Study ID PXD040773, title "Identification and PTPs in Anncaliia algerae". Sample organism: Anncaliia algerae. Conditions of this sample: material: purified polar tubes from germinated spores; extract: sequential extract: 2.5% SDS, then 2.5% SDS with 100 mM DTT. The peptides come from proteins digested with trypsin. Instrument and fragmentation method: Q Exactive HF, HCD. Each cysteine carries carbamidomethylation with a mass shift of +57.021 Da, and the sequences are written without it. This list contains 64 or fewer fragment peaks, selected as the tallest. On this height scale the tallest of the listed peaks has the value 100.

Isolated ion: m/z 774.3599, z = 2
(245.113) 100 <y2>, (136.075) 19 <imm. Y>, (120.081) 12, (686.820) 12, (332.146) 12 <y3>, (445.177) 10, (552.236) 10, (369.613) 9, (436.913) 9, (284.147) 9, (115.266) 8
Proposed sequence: ALLADLDEPDYSPE - about even